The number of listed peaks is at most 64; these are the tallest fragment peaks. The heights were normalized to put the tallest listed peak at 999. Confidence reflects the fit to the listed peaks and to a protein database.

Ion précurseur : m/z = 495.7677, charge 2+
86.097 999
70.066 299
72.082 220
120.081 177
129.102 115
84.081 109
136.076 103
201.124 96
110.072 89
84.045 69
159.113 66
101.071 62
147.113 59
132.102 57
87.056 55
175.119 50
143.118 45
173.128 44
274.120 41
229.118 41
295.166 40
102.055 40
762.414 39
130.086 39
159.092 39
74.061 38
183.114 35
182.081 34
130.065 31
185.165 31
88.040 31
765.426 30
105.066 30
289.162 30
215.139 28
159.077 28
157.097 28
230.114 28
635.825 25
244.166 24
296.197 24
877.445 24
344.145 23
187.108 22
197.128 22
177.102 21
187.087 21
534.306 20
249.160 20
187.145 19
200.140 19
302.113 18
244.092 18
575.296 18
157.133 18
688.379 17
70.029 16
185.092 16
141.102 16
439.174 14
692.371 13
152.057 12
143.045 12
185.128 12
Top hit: LDDLVRPY [45%]; alternatively anything else [55%]
Marked peaks: immonium L/I 86.097, immonium P 70.066, immonium V 72.082, immonium Y 136.076, a2+ 201.124, b2+ 229.118, y6+ 762.414, y1+ 182.081, immonium D 88.040, y7+ 877.445, b3+ 344.145, y4+ 534.306

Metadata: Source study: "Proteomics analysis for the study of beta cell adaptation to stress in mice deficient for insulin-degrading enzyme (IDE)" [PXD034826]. Sample from Mus musculus. Sample conditions: strain: NOD; material: pancreatic islets. Enzyme: trypsin. The data come from timsTOF. Charge deconvolution was applied to those fragments whose charge was readable.